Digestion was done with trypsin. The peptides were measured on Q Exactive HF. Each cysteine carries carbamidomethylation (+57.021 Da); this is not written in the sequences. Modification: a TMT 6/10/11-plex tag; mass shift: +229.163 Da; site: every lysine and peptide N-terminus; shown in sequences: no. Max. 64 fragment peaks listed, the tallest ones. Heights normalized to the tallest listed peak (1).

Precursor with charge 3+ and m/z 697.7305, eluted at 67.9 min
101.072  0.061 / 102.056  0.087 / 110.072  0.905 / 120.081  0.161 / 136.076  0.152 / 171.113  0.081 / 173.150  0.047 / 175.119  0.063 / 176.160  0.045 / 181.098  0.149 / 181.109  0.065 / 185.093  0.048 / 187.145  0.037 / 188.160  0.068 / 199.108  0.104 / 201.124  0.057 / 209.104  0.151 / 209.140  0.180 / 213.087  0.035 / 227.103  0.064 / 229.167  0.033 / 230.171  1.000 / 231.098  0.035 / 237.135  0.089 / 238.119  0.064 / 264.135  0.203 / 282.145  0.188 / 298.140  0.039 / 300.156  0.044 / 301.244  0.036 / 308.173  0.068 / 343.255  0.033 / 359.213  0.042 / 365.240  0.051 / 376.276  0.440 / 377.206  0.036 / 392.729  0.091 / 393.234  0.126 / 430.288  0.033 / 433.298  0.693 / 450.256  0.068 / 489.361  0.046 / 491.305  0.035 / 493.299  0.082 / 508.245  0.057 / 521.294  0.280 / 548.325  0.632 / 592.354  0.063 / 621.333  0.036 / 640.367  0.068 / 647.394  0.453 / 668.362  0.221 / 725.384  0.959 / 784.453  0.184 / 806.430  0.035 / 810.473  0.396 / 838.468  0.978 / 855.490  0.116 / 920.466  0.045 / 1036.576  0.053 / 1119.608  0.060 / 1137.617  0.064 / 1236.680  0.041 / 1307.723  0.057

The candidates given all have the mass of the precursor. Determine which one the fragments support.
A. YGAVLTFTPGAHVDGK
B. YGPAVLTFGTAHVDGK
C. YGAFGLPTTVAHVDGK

C.

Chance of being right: 0.99
Labelled peaks: 110.072 -> H immonium, 120.081 -> F immonium, 136.076 -> Y immonium, 171.113 -> internal GL, 181.098 -> internal PT-H2O, 181.109 -> internal AH-CO, 199.108 -> internal PT, 201.124 -> internal TV, 209.104 -> internal AH, 209.140 -> internal HV-CO, 230.171 -> intact tag, 237.135 -> internal HV, 282.145 -> internal PTT-H2O, 300.156 -> internal PTT, 308.173 -> internal VAH, 365.240 -> a1, 376.276 -> y1, 392.729 -> y5²⁺, 393.234 -> b1, 433.298 -> y2, 450.256 -> b2, 493.299 -> a3, 521.294 -> b3, 548.325 -> y3, 640.367 -> a4, 647.394 -> y4, 668.362 -> b4, 725.384 -> b5, 784.453 -> y5, 810.473 -> a6, 838.468 -> b6, 855.490 -> y6, 1036.576 -> b8, 1119.608 -> b9-H2O, 1137.617 -> b9, 1236.680 -> b10, 1307.723 -> b11